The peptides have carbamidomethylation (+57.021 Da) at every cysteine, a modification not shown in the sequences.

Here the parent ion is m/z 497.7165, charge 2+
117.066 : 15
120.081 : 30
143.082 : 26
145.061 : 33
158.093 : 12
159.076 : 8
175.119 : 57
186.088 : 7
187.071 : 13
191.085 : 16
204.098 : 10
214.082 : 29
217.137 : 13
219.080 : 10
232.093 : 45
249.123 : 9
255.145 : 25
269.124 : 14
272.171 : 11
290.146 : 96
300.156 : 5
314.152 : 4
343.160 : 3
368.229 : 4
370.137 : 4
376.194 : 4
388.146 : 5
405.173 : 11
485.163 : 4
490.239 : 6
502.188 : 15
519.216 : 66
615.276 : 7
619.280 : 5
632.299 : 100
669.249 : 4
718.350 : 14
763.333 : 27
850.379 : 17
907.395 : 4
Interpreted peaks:
m/z 175.119: y1 +R
m/z 290.146: y2 +D
m/z 405.173: y3 +D
m/z 519.216: y4 +N
m/z 632.299: y5 +L
m/z 763.333: y6 +M
m/z 850.379: y7 +S
m/z 907.395: y8 +G
m/z 145.061: b2 +SG
m/z 232.093: b3 +S
m/z 158.093: y1-NH3
m/z 388.146: y3-NH3
m/z 502.188: y4-NH3
m/z 615.276: y5-NH3
m/z 214.082: b3-H2O
m/z 117.066: a2
m/z 204.098: a3
m/z 191.085: int SM-CO
m/z 219.080: int SM
m/z 343.160: int LND
Candidate: SGSMLNDDR
Probability correct: 99%
Calculated mass: 993.4186 Da; Mass error: -0.1 ppm; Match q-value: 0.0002; From protein: Calcium-activated chloride channel regulator 1 (Clca1, Q9D7Z6); Position in protein: 315-323; Residues whose order the peaks leave open: none

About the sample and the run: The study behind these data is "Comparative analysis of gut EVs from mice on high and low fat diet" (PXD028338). Species sampled: Mus musculus. The study asks whether the gut senses metabolic changes and passes them to other tissues through extracellular vesicles. Small intestine-derived extracellular vesicles from mice fed a low-fat diet (healthy) or a high-fat diet (diet-induced prediabetes) were compared by label-free proteomics, with three mice per diet. Sample details: material: small intestine-derived extracellular vesicles; treatment: high-fat diet; extract: ultracentrifugation and sucrose cushion EV pellet. Digested with trypsin. Instrument: Q Exactive HF.